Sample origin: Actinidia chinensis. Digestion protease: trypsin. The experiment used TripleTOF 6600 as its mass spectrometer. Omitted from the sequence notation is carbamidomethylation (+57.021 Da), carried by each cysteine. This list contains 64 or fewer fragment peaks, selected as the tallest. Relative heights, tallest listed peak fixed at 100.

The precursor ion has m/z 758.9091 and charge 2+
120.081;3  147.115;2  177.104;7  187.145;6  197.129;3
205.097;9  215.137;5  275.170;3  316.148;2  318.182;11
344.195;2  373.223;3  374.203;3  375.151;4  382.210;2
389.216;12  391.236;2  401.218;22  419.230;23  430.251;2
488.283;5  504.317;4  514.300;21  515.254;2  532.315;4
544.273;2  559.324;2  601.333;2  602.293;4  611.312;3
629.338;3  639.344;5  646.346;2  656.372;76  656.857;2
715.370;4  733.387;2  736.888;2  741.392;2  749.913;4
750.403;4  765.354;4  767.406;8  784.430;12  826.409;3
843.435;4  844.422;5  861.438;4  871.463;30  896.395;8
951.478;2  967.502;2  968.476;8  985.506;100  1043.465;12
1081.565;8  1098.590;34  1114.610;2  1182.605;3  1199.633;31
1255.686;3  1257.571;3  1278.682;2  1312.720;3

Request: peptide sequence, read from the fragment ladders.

With m/z 758.9091 and charge 2+, the precursor has a neutral mass of 1515.804 Da.

The y ladder begins at 19.018 (water plus a proton) and is read from the C-terminus:
y1 147.115: +128.097 = K
y ion 275.170: +128.055 = perhaps Q, or A + G (order unknown)
y ion 389.216: +114.046 = N
y ion 488.283: +99.067 = V
y ion 559.324: +71.041 = A
y ion 656.372: +97.048 = P
y ion 784.430: +128.058 = Q
y ion 871.463: +87.033 = S
y ion 985.506: +114.043 = N
y ion 1098.590: +113.084 = L/I
y ion 1199.633: +101.043 = T
y ion 1312.720: +113.087 = L/I
Final y -> MH+: 204.09 = perhaps F + G (order unknown)

Reading from the N-terminal end, the b series starts at a proton (1.007):
b2 205.097: +204.090 = perhaps F + G (order unknown)
b3 318.182: +113.085 = L/I
b4 419.230: +101.048 = T
b5 532.315: +113.085 = L/I
b6 646.346: +114.031 = N
b7 733.387: +87.041 = S
b8 861.438: +128.051 = Q

What the steps support is {204.090}LTLNSQPAVN{128.055}K; they leave the rest open. I and L are not distinguished.

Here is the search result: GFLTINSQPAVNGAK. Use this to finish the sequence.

The gap of 204.090 is GF, calculated 204.090.
The gap of 128.055 is GA, calculated 128.059.
Whole peptide: calculated 1515.805 Da, measured 1515.804.

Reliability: secure
Marked peaks: y1+ at 147.115; y3+ at 275.170; y4+ at 389.216; y5+ at 488.283; y6+ at 559.324; y7+ at 656.372; y8+ at 784.430; y9+ at 871.463; y10+ at 985.506; y11+ at 1098.590; y12+ at 1199.633; y13+ at 1312.720; y13++ at 656.857; b2+ at 205.097; b3+ at 318.182; b4+ at 419.230; b5+ at 532.315; b6+ at 646.346; b7+ at 733.387; b8+ at 861.438; y7-NH3+ at 639.344; y8-NH3+ at 767.406; y10-H2O+ at 967.502; y10-NH3+ at 968.476; y11-NH3+ at 1081.565; y12-NH3+ at 1182.605; b4-H2O+ at 401.218; b5-H2O+ at 514.300; b6-NH3+ at 629.338; b7-H2O+ at 715.370; b8-H2O+ at 843.435; b8-NH3+ at 844.422; a2+ at 177.104; a4+ at 391.236; a5+ at 504.317; parent-H2O++ at 749.913; parent-NH3++ at 750.403; int. LT-CO at 187.145; int. LT-H2O at 197.129; int. LT at 215.137; int. PAVN at 382.210; Imm-F at 120.081